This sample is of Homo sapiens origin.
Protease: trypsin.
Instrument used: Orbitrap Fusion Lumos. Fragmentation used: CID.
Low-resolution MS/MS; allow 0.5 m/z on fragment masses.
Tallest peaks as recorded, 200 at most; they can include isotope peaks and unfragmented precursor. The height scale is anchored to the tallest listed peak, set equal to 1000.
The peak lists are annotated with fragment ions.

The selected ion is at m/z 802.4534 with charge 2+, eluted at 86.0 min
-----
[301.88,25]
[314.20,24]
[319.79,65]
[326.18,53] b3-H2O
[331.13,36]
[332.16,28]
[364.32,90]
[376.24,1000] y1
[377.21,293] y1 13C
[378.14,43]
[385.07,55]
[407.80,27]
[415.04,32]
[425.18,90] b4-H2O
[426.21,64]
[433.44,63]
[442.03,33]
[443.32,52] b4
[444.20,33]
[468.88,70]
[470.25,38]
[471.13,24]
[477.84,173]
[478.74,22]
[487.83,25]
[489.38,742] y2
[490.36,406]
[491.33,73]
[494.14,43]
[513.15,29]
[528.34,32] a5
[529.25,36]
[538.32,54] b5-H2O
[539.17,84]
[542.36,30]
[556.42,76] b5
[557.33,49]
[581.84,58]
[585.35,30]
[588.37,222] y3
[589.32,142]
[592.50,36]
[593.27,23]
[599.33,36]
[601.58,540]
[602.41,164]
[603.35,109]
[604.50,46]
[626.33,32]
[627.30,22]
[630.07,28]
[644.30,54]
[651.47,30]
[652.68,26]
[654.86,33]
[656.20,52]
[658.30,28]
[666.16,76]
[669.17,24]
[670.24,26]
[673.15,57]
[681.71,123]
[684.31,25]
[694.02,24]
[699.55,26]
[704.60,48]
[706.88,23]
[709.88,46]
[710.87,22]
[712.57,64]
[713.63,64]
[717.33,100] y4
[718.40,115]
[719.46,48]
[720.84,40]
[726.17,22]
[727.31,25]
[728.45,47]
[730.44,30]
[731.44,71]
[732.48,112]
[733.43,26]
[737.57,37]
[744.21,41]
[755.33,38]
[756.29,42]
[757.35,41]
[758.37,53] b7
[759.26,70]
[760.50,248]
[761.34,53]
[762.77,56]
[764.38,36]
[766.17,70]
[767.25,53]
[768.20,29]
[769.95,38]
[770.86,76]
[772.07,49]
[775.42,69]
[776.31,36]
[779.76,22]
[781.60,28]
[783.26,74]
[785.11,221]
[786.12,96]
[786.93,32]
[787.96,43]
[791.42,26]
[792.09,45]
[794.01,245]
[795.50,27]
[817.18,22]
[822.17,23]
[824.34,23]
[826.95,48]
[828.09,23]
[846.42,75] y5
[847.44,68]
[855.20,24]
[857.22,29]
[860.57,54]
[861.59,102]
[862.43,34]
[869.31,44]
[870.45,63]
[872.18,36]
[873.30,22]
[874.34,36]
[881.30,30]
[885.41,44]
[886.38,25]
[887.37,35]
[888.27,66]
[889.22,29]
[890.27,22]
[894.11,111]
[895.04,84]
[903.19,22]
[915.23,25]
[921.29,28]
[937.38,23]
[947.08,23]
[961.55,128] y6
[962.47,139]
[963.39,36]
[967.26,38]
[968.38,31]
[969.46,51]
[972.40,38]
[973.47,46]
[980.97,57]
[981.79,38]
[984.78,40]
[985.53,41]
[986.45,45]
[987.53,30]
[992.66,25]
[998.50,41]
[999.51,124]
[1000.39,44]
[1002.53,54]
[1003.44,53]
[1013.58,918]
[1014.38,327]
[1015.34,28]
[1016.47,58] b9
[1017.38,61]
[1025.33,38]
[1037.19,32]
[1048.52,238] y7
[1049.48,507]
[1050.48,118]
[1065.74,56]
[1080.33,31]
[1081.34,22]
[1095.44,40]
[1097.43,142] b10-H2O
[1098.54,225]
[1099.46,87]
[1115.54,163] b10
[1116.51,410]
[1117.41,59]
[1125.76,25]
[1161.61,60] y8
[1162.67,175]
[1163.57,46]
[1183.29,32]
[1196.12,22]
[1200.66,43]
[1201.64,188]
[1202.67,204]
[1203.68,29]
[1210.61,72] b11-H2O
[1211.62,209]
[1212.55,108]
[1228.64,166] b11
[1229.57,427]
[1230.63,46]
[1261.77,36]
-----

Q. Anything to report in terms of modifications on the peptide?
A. Yes. Reportable: a TMT 6/10/11-plex tag on K12.

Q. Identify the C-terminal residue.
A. Lysine [K].

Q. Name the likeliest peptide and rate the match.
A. IETVISDEEVIK[+229.1629]
Confidence: 99%

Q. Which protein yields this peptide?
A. Nucleolar protein 11 (NOL11, Q9H8H0), residues 143 to 154.

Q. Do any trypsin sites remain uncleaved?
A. None.